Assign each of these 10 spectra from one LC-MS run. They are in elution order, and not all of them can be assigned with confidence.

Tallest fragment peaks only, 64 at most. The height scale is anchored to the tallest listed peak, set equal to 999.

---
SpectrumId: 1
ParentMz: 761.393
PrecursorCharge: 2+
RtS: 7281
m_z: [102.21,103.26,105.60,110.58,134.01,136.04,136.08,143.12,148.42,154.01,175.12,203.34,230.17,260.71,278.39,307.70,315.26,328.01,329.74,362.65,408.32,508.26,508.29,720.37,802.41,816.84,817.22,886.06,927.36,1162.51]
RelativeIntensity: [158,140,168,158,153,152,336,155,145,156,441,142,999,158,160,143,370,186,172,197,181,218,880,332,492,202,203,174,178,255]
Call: [TMT6plex]-ISQEDPDYGIR [strong]
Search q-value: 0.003
Precursor neutral mass: 1520.771 Da
Fragment annotation: 136.08 = immonium Y, 175.12 = y1, 230.17 = whole tag, 315.26 = a1, 508.29 = y4, 720.37 = y6, 802.41 = b5, 1162.51 = y10-NH3

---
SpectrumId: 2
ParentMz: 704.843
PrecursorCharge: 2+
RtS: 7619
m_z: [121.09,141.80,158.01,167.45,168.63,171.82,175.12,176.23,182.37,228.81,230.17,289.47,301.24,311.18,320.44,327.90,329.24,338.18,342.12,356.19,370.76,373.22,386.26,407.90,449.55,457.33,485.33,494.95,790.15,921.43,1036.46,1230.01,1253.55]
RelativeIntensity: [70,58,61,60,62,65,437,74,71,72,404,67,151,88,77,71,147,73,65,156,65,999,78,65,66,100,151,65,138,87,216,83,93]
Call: [TMT6plex]-VGVTEGC[Methylthio]DPTR [very strong]
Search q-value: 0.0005
Precursor neutral mass: 1407.671 Da
Fragment annotation: 175.12 = y1, 230.17 = whole tag, 301.24 = a1, 329.24 = b1, 356.19 = y3-NH3, 373.22 = y3, 386.26 = b2, 457.33 = a3, 485.33 = b3, 1036.46 = b8

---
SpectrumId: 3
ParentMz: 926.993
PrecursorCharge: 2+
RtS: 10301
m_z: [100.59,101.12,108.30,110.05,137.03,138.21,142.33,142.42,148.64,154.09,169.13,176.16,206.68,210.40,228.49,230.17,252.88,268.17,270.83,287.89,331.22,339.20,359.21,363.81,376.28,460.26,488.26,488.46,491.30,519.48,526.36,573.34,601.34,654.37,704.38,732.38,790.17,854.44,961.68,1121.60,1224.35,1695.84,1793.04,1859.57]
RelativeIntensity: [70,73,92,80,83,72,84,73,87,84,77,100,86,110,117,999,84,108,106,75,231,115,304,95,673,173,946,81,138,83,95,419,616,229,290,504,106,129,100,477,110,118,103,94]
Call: [TMT6plex]-EEIMPVAAEYDK[TMT6plex] [very strong]
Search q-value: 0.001
Precursor neutral mass: 1851.971 Da
Fragment annotation: 230.17 = whole tag, 268.17 = PVA internal, 331.22 = a1, 339.20 = PVAA internal, 359.21 = b1, 376.28 = y1, 460.26 = a2, 488.26 = b2, 491.30 = y2, 573.34 = a3, 601.34 = b3, 654.37 = y3, 704.38 = a4, 732.38 = b4, 854.44 = y5, 1121.60 = y8

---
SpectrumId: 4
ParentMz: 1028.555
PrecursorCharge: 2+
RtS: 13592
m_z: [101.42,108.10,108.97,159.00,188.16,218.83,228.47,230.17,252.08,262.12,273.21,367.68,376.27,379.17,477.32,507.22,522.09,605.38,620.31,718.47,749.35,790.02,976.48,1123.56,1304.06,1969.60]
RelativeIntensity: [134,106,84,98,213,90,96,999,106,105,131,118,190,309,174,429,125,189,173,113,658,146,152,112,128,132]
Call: [TMT6plex]-C[Methylthio]QLEINFNTLQTK[TMT6plex] [very strong]
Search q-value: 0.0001
Precursor neutral mass: 2055.095 Da
Fragment annotation: 230.17 = whole tag, 262.12 = NF internal, 376.27 = y1, 379.17 = b1, 477.32 = y2, 507.22 = b2, 605.38 = y3, 620.31 = b3, 718.47 = y4, 749.35 = b4, 976.48 = b6

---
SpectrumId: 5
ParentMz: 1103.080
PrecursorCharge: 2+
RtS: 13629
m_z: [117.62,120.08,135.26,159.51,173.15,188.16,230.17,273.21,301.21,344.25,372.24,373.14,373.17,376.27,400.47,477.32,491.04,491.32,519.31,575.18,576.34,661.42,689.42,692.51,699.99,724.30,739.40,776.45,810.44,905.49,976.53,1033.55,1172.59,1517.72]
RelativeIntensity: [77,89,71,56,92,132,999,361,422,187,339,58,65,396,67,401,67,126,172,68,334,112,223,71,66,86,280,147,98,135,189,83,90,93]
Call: [TMT6plex]-AAFGLSEAGFNTAC[Methylthio]ITK[TMT6plex] [very strong]
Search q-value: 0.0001
Precursor neutral mass: 2204.145 Da
Fragment annotation: 120.08 = immonium F, 230.17 = whole tag, 273.21 = a1, 301.21 = b1, 344.25 = a2, 372.24 = b2, 376.27 = y1, 477.32 = y2, 491.32 = a3, 519.31 = b3, 576.34 = b4, 661.42 = a5, 689.42 = b5, 739.40 = y4, 776.45 = b6, 810.44 = y5, 905.49 = b7, 976.53 = b8, 1033.55 = b9, 1172.59 = y8

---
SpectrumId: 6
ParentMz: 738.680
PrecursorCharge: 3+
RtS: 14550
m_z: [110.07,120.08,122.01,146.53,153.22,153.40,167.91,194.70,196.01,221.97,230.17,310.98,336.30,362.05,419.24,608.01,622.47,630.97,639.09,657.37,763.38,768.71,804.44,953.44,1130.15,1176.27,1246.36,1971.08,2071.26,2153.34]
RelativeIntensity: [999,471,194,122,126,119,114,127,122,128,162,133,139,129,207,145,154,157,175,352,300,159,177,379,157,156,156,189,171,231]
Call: [TMT6plex]-LAENFC[Methylthio]VC[Methylthio]HLATGDMLR [strong]
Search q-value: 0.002
Precursor neutral mass: 2213.018 Da
Fragment annotation: 110.07 = immonium H, 120.08 = immonium F, 230.17 = whole tag, 419.24 = y3, 657.37 = b4, 763.38 = y7, 804.44 = b5, 953.44 = b6

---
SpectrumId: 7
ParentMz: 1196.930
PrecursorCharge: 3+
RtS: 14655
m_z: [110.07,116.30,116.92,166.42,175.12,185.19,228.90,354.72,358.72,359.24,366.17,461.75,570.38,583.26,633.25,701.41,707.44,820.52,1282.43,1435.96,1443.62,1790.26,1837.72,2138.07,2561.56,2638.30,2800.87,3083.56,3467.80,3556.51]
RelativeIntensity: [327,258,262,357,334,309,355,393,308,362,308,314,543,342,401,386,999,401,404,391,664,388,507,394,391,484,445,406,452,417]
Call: [TMT6plex]-VLGAHILGPGAGEM[Oxidation]VNEAALALEYGASC[Methylthio]EDIAR [weak]
Precursor neutral mass: 3587.768 Da
Fragment annotation: 110.07 = immonium H, 175.12 = y1, 359.24 = y3, 570.38 = b4, 701.41 = b13²⁺, 707.44 = b5, 820.52 = b6, 1443.62 = y13

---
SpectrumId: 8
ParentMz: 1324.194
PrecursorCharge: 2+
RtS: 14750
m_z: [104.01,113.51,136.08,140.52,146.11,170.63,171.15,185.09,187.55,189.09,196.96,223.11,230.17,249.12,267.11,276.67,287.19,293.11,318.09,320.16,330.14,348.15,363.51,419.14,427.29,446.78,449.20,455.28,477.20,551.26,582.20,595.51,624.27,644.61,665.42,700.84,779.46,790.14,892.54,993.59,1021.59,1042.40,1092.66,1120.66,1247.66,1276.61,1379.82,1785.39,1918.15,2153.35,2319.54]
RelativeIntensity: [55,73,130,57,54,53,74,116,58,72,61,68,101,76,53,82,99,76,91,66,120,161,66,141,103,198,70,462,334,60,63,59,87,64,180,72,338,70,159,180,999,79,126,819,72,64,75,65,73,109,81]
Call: [TMT6plex]-GPAPLNLEVPSYEFTSDDLVVVG [strong]
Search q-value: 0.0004
Precursor neutral mass: 2646.373 Da
Fragment annotation: 136.08 = immonium Y, 185.09 = PS internal, 189.09 = TS internal, 230.17 = whole tag, 249.12 = FT internal, 287.19 = b1, 293.11 = YE internal, 318.09 = SDD internal, 330.14 = PSY-H2O internal, 348.15 = PSY internal, 419.14 = TSDD internal, 427.29 = a3, 455.28 = b3, 477.20 = PSYE internal, 624.27 = PSYEF internal, 665.42 = b5, 779.46 = b6, 892.54 = b7, 993.59 = a8, 1021.59 = b8, 1092.66 = a9, 1120.66 = b9

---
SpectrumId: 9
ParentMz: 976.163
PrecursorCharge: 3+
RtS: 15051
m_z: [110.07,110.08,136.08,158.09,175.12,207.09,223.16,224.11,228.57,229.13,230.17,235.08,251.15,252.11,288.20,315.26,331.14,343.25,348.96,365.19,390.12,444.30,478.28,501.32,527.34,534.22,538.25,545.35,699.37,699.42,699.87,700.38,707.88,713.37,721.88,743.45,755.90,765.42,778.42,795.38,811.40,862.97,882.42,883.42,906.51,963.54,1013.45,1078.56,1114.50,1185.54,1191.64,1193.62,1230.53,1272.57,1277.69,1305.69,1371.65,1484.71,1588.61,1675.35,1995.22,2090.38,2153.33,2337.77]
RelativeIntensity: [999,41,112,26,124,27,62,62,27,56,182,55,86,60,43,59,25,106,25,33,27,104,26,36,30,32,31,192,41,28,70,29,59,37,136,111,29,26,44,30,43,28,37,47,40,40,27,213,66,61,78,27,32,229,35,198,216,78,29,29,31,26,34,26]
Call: [TMT6plex]-LTTPTYGDLNHLVSATMSGVTTC[Methylthio]LR [very strong]
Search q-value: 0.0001
Precursor neutral mass: 2925.467 Da
Fragment annotation: 110.07 = immonium H, 136.08 = immonium Y, 158.09 = y1-NH3, 175.12 = y1, 223.16 = HL-CO internal, 224.11 = NH-CO internal, 230.17 = whole tag, 251.15 = HL internal, 252.11 = NH internal, 288.20 = y2, 315.26 = a1, 343.25 = b1, 365.19 = LNH internal, 444.30 = b2, 478.28 = LNHL internal, 527.34 = b3-H2O, 534.22 = PTYGD internal, 538.25 = y4, 545.35 = b3, 713.37 = b11-NH3²⁺, 721.88 = b11²⁺, 743.45 = b5, 778.42 = b12²⁺, 795.38 = y7, 811.40 = y15²⁺, 882.42 = y8, 906.51 = b6, 963.54 = b7, 1013.45 = y9, 1078.56 = b8, 1114.50 = y10, 1185.54 = y11, 1191.64 = b9, 1272.57 = y12, 1277.69 = a10, 1305.69 = b10, 1371.65 = y13, 1484.71 = y14

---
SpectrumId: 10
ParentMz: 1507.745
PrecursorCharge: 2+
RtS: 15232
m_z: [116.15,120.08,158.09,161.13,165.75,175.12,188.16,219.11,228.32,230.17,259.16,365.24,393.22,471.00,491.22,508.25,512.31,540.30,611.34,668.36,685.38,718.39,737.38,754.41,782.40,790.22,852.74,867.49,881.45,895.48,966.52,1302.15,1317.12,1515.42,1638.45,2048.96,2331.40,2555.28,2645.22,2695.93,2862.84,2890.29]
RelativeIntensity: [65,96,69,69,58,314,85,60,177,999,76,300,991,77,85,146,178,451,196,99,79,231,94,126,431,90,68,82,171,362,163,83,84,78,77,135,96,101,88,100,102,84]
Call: [TMT6plex]-YFAGNLASGGAAGATSLC[Methylthio]FVYPLDFAR [strong]
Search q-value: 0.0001
Precursor neutral mass: 3013.475 Da
Fragment annotation: 120.08 = immonium F, 158.09 = y1-NH3, 175.12 = y1, 219.11 = FA internal, 230.17 = whole tag, 365.24 = a1, 393.22 = y3, 491.22 = y4-NH3, 508.25 = y4, 512.31 = a2, 540.30 = b2, 611.34 = b3, 668.36 = b4, 718.39 = y6, 754.41 = a5, 782.40 = b5, 867.49 = a6, 881.45 = y7, 895.48 = b6, 966.52 = b7, 2048.96 = y20

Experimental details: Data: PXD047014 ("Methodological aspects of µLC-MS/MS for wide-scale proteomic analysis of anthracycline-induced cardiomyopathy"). Sample species: Oryctolagus cuniculus. The study tests whether microflow LC-MS/MS can replace nanoflow LC-MS/MS for deep TMT-based proteomics, applied to rabbit left ventricular myocardium from severe daunorubicin-induced cardiomyopathy. Three daunorubicin-treated and three saline control rabbits were TMT-labelled, pooled, and analysed after 1D or 2D (high-pH fractionation) separation. Conditions of this sample: strain: New Zealand White; material: left ventricular myocardium; tmt channels: daunorubicin-treated and saline control, 3 animals each. The protease here was trypsin. Recorded with HCD fragmentation (instrument: Q Exactive).